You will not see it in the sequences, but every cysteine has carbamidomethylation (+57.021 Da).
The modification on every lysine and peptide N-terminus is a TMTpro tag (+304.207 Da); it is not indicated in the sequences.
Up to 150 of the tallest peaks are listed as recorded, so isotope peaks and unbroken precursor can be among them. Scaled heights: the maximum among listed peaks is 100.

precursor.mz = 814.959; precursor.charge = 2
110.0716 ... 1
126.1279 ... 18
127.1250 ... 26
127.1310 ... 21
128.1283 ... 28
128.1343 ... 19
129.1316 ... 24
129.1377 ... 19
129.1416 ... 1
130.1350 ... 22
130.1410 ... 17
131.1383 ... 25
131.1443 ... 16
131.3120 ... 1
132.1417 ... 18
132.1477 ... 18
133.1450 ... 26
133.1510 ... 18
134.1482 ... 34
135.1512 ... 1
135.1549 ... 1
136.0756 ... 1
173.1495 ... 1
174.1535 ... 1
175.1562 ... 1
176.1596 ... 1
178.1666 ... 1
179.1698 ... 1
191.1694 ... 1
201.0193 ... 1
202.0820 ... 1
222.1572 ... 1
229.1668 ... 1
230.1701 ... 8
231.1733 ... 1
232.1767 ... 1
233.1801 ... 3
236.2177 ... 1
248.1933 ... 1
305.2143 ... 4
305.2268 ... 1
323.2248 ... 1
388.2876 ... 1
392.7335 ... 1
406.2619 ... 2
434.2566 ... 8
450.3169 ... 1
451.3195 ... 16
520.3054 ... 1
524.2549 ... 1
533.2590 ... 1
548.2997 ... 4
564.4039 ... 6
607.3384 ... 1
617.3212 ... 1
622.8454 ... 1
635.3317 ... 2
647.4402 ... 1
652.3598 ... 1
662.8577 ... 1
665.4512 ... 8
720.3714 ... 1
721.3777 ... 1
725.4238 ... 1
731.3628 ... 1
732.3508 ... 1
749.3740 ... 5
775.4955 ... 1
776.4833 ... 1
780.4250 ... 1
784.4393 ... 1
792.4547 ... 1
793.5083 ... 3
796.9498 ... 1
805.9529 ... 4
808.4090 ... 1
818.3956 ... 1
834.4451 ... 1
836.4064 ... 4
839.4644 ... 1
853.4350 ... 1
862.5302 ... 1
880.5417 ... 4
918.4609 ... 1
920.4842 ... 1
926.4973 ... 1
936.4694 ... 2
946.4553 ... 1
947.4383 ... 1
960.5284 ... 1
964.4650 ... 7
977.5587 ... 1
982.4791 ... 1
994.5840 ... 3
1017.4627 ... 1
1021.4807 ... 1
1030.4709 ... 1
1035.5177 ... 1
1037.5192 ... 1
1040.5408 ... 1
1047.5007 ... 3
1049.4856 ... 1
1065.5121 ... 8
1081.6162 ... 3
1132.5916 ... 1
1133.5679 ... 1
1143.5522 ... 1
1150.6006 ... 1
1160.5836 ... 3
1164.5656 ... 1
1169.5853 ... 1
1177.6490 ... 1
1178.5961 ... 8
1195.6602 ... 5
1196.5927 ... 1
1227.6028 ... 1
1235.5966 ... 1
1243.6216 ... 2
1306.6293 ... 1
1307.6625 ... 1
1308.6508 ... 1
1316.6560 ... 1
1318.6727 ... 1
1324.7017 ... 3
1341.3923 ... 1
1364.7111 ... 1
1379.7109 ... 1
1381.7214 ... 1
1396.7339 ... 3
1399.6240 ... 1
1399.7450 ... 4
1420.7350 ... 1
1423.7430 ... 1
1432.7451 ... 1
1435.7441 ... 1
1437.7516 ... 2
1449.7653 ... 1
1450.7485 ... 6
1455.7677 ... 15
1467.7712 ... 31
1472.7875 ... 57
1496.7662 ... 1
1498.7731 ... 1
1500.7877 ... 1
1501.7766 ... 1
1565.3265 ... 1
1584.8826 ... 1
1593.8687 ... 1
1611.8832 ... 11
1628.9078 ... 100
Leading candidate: ENSNSQTLK
Reliability: 99%
Other possibilities: none close
PTMs: only the fixed ones; Molecular formula: C56[13C]14H119N15[15N]4O24; Calculated mass: 1627.9026 Da; Source protein: SUN domain-containing protein 2-like (LOC103056153, A0A9F3QS60); Taxon: Python bivittatus; Neutral mass: 1627.903 Da
Fragment matches:
tag reporter: 126.1279
tag reporter: 127.1250
tag reporter: 127.1310
tag reporter: 128.1283
tag reporter: 128.1343
tag reporter: 129.1316
tag reporter: 129.1377
tag reporter: 129.1416
tag reporter: 130.1350
tag reporter: 130.1410
tag reporter: 131.1383
tag reporter: 131.1443
tag reporter: 132.1417
tag reporter: 132.1477
tag reporter: 133.1450
tag reporter: 133.1510
tag reporter: 134.1482
tag reporter: 135.1512
tag reporter: 135.1549
cleaved tag: 305.2143
a1+: 406.2619
b1+: 434.2566
y1+: 451.3195
a2+: 520.3054
b2+: 548.2997
y2+: 564.4039
a3+: 607.3384
b3-H2O+: 617.3212
b3+: 635.3317
y3-H2O+: 647.4402
y3+: 665.4512
a4+: 721.3777
b4-H2O+: 731.3628
b4-NH3+: 732.3508
b4+: 749.3740
y4-H2O+: 775.4955
y4-NH3+: 776.4833
y4+: 793.5083
p-H2O++: 805.9529
a5+: 808.4090
b5-H2O+: 818.3956
b5+: 836.4064
y5-H2O+: 862.5302
y5+: 880.5417
a6+: 936.4694
b6-H2O+: 946.4553
b6-NH3+: 947.4383
b6+: 964.4650
y6-NH3+: 977.5587
y6+: 994.5840
a7+: 1037.5192
b7-H2O+: 1047.5007
b7+: 1065.5121
y7+: 1081.6162
a8+: 1150.6006
b8-H2O+: 1160.5836
y8-H2O+: 1177.6490
b8+: 1178.5961
y8+: 1195.6602
p+: 1628.9078

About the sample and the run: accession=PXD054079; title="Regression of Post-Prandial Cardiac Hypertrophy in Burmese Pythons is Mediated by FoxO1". The sample under study is from Python bivittatus. Experimental condition: material: heart ventricle tissue; mixed: pooled feeding timepoints (TMT multiplex). The proteins were cleaved with trypsin. The experiment used Q Exactive HF-X as its mass spectrometer. The peak lists were processed by MaxQuant, which moves fragments of known charge to their 1+ m/z.